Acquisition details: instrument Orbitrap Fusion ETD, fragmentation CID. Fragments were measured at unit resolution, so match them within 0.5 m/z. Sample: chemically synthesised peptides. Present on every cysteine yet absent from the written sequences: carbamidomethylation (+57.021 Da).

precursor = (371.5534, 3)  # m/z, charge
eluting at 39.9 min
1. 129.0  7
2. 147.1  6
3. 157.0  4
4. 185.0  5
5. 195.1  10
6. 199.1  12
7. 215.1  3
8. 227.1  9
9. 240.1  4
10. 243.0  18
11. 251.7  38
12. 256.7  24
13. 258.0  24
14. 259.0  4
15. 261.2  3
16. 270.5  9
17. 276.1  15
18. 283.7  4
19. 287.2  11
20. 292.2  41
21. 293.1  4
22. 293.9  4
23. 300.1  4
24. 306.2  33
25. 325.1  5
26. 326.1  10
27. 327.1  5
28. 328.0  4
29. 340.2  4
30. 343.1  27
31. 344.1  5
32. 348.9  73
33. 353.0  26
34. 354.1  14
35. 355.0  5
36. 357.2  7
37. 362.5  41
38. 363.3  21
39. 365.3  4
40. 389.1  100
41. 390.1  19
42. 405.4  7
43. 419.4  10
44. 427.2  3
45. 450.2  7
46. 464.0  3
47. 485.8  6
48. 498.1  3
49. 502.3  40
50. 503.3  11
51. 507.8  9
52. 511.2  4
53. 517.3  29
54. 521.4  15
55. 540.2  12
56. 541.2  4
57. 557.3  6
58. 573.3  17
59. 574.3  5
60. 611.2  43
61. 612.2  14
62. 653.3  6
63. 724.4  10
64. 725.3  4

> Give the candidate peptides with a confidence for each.
AAHLFALLEK
Posterior probability: 99%
Could also be: none in contention

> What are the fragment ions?
147.1 → y1
276.1 → y2
389.1 → y3
195.1 → y3 2+
502.3 → y4
251.7 → y4 2+
573.3 → y5
287.2 → y5 2+
485.8 → y8 2+
521.4 → y9 2+
540.2 → b5
270.5 → b5 2+
611.2 → b6
306.2 → b6 2+
724.4 → b7
362.5 → b7 2+
419.4 → b8 2+
258.0 → y2-H2O
390.1 → y3 13C
503.3 → y4 13C
541.2 → b5 13C
574.3 → y5 13C
612.2 → b6 13C
725.3 → b7 13C

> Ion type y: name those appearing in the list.
y1, y2, y3, y4, y5, y8 and y9.

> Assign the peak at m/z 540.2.
Assignment for m/z 540.2: b5, i.e. the first 5 residues (AAHLF), charge 1+.

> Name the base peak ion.
Ion y3 is the peak at m/z 389.1: the last 3 residues (LEK), charge 1+.